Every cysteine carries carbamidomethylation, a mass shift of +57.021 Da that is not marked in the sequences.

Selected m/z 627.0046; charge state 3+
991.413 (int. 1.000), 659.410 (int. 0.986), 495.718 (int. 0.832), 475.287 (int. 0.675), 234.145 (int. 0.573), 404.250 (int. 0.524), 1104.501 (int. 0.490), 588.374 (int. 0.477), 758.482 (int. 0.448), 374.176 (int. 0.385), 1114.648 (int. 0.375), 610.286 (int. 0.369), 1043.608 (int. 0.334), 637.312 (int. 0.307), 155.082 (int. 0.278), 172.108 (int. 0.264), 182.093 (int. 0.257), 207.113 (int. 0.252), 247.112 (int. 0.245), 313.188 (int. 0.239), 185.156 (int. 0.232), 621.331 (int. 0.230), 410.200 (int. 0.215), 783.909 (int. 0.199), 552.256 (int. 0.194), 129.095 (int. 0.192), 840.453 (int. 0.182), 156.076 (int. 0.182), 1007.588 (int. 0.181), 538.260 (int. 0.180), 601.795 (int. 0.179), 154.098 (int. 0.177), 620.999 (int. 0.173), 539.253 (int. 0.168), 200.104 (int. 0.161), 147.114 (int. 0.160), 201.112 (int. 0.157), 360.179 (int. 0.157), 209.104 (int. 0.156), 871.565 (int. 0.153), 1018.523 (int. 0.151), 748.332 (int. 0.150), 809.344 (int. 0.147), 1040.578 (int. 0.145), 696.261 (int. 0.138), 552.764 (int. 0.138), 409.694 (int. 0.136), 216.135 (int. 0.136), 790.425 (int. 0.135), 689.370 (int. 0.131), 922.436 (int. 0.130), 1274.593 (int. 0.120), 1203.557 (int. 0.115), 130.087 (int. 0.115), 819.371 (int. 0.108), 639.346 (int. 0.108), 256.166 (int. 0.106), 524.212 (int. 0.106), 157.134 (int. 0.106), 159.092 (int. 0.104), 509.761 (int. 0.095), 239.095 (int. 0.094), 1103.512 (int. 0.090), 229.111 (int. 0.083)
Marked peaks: y1 = 147.114; y2 = 234.145; y4 = 404.250; y5 = 475.287; y6 = 588.374; y7 = 659.410; y8 = 758.482; y9 = 871.565; y11 = 1043.608; y12 = 1114.648; y16(2+) = 783.909; y17(2+) = 840.453; b2 = 200.104; b3 = 313.188; y1-NH3 = 130.087; y2-H2O = 216.135; b2-H2O = 182.093; b4-H2O = 410.200; b5-H2O = 539.253; b6-H2O = 610.286; b7-NH3 = 748.332; b7-H2O(2+) = 374.176; b8-NH3 = 819.371; b8-H2O(2+) = 409.694; b10-NH3 = 991.413; b10-H2O(2+) = 495.718; b11-H2O = 1103.512; b11-NH3 = 1104.501; b11-H2O(2+) = 552.256; b12-NH3 = 1203.557; b12-H2O(2+) = 601.795; b13-NH3 = 1274.593; b13-H2O(2+) = 637.312; a2 = 172.108; prec-H2O(3+) = 620.999; prec-NH3(3+) = 621.331; internal-AH = 209.104; internal-AIA = 256.166
Top candidate: QAIDEAHAGDIVAIAGLSK
Match confidence: near certain
Molecular formula: C81H135N23O28
Calculated monoisotopic mass: 1877.9847 Da
Mass error: +3.9 ppm
Bonds covered: 12 of 18
Neutral mass: 1877.992 Da

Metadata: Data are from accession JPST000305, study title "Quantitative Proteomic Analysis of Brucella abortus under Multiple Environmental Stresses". Organism: Brucella abortus. Sample conditions: strain: 104-M; material: cells. Protease: trypsin. Measurements were performed with Q Exactive as the instrument.